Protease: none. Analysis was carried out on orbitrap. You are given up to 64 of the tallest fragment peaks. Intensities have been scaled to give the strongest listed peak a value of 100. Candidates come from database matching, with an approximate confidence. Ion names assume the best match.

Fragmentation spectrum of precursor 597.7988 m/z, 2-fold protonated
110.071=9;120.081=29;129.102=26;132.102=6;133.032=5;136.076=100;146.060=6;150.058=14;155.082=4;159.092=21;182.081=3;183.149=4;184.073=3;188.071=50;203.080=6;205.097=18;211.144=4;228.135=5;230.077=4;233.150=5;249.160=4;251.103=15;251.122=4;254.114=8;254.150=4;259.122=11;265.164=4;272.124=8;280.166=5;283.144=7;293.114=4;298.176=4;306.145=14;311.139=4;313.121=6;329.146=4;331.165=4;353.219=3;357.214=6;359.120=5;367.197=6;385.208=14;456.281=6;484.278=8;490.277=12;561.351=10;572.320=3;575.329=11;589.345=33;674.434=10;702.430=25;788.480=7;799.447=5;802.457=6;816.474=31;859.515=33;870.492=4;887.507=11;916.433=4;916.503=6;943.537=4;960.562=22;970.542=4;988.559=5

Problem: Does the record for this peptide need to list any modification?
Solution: No, there is none to report.

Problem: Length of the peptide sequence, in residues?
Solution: It has 9 residues.

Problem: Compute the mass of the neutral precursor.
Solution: The neutral mass is 1193.583 Da, from (m/z − 1.00728) × 2.

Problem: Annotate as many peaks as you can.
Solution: y1 +I at 132.102 | y2 +T at 233.150 | y4 +WR at 575.329 | y6 +NL at 802.457 | y7 +N at 916.503 | a2 at 251.103 | Imm-Y at 136.076 | Imm-W at 159.092

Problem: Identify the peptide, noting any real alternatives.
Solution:
1. DYNNLWRTI (prob. 98%)

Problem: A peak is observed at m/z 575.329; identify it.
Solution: Assignment for m/z 575.329: y4, i.e. the last 4 residues (WRTI), charge 1+.

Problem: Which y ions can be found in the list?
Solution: y1, y2, y4, y6 and y7.